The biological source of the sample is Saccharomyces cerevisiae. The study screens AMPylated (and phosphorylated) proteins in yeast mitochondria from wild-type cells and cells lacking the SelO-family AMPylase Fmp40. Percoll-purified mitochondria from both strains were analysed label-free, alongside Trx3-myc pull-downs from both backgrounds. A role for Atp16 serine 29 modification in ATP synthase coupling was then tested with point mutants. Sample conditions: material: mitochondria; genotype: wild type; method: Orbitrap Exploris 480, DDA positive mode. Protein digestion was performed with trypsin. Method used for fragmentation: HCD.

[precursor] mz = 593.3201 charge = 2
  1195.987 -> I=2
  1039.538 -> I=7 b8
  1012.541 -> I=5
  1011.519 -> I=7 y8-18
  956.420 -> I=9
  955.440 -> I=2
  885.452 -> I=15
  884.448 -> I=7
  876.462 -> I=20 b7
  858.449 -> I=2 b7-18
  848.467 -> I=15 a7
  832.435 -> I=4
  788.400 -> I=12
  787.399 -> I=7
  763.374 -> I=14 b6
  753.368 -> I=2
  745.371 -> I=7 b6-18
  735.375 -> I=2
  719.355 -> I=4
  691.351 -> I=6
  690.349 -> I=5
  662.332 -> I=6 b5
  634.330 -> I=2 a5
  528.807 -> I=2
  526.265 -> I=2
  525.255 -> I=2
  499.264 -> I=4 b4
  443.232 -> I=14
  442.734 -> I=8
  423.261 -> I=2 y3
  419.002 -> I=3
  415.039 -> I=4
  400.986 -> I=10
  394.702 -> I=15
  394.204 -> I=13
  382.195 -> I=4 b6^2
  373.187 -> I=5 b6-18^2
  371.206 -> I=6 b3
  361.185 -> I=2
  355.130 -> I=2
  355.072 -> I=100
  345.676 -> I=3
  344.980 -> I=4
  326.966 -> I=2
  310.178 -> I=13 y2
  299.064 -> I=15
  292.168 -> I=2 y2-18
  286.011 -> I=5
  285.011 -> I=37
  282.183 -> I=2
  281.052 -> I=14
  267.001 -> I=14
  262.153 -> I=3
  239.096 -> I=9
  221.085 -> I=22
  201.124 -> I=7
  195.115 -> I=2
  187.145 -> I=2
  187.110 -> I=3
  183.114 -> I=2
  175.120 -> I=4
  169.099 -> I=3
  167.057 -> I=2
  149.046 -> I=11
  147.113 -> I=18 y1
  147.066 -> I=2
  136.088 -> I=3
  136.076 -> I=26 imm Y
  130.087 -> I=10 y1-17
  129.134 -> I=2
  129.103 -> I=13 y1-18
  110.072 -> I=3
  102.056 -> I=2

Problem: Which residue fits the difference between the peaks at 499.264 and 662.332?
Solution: Here the gap is 163.068, a match for tyrosine (Y) with its residue mass of 163.063.

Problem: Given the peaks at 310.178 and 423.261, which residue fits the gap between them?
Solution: Spacing 113.083 -> leucine or isoleucine (L/I), residue mass 113.084.

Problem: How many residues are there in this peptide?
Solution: 9 residues.

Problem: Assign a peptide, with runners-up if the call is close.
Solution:
1. RVDQYTLYK [0.99]

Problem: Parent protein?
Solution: Isoleucine--tRNA ligase, mitochondrial (ISM1, P48526), residues 756 to 764.

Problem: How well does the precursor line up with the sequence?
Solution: With a calculated m/z of 593.3168, the error comes to +5.6 ppm.

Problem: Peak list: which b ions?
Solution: b3, b4, b5, b6, b7 and b8.